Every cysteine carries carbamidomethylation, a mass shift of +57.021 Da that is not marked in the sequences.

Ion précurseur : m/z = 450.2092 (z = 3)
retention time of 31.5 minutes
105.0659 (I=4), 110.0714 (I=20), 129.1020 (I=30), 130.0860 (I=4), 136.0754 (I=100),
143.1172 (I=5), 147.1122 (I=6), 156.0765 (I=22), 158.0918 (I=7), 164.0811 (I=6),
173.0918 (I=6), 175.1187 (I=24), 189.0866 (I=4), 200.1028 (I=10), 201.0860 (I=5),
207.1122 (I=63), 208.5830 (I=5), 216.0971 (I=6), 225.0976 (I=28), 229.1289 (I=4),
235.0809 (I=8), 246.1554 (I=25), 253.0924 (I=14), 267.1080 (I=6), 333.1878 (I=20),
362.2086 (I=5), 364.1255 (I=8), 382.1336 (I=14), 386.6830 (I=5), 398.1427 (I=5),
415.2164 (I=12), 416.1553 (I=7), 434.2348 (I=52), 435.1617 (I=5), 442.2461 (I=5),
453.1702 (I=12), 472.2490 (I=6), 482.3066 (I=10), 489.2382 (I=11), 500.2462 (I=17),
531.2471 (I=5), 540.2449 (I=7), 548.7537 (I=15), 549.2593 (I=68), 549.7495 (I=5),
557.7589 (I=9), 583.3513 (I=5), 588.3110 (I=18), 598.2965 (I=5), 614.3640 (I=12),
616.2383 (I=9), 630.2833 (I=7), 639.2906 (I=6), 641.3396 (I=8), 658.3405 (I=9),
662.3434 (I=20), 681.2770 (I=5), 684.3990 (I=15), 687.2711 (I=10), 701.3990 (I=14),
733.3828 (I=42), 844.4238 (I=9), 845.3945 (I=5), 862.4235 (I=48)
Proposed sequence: AYDHEAIDTSAR
Confidence: 0.99
Modified residues: none | Share of listed intensity explained: 71% | Bond coverage: 11 of 11 | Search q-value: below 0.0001 | Protein: Small ribosomal subunit protein uS10 (rpsJ, A0A9R0NR92) | Measured neutral mass: 1347.606 Da | Residues whose order the peaks leave open: none
Interpreted peaks: 136.0754 = immonium Y; 549.2593 = y5; 207.1122 = a2; 434.2348 = y4; 862.4235 = y8; 733.3828 = y7; 225.0976 = internal DH-CO; 246.1554 = y2; 175.1187 = y1; 333.1878 = y3; 662.3434 = y6; 110.0714 = immonium H; 500.2462 = y9 2+; 548.7537 = y10-H2O 2+; 253.0924 = internal DH; 382.1336 = internal DHE; 453.1702 = internal DHEA; 687.2711 = b6; 557.7589 = y10 2+; 616.2383 = b5; 364.1255 = internal DHE-H2O; 630.2833 = y11-H2O 2+; 416.1553 = internal YDH; 158.0918 = y1-NH3; 267.1080 = internal HE; 173.0918 = internal EA-CO; 639.2906 = y11 2+; 201.0860 = internal EA; 531.2471 = y5-H2O; 845.3945 = y8-NH3; 229.1289 = y2-NH3; 189.0866 = internal TS

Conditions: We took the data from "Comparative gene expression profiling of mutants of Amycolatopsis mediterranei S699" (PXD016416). Sample origin: Amycolatopsis mediterranei S699. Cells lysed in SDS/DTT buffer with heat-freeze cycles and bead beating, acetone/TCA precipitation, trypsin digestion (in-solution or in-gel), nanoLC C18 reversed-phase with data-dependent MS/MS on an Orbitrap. Sample details: material: cells. Digestion enzyme: trypsin. Instrument | Q Exactive.